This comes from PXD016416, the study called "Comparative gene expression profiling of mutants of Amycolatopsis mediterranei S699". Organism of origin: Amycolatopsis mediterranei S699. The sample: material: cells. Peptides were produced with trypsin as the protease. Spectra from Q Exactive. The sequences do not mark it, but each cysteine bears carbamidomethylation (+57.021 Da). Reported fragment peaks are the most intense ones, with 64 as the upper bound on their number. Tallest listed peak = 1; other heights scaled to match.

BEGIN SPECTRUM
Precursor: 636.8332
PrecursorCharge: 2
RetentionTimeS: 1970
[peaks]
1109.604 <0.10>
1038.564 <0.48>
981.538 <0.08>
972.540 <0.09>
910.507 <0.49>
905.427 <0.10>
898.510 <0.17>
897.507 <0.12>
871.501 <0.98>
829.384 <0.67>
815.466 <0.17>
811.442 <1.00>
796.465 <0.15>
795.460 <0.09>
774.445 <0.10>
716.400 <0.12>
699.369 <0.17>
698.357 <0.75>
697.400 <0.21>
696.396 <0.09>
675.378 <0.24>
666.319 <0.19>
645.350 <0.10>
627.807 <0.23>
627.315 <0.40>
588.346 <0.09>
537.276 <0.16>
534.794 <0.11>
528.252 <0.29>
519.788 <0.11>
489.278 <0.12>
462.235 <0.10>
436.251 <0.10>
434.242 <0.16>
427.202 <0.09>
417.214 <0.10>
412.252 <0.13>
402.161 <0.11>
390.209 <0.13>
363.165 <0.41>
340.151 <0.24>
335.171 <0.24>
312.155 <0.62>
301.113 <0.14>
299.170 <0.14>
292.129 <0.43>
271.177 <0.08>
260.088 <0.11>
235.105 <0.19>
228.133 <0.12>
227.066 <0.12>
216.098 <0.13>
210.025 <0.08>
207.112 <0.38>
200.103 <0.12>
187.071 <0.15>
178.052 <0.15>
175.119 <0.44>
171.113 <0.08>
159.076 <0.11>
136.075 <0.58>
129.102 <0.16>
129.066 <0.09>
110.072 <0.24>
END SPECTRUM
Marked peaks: 175.119 (y1), 427.202 (y3), 528.252 (y4), 627.315 (y5), 698.357 (y6), 811.442 (y7), 910.507 (y8), 981.538 (y9), 1038.564 (y10), 519.788 (y10(2+)), 1109.604 (y11), 235.105 (b2), 292.129 (b3), 363.165 (b4), 462.235 (b5), 207.112 (a2), 335.171 (a4), 434.242 (a5), 129.066 (internal-AG), 171.113 (internal-AV), 200.103 (internal-AGA), 228.133 (internal-GAV), 299.170 (internal-AGAV), 110.072 (imm(H)), 136.075 (imm(Y))
Interpretation: YAGAVLAVTHDR - highly likely, 90%
Mods: none | Chemical formula: C56H89N17O17 | Calculated monoisotopic mass: 1271.6622 Da | Error: -8.2 ppm | Explained intensity: 51% | Bond coverage: 10 of 11 | Source protein: Energy-dependent translational throttle protein EttA (ettA, A0A9R0P399) | Residues: 205-216 | Protein's organism: Amycolatopsis mediterranei | Observed mass: 1271.652 Da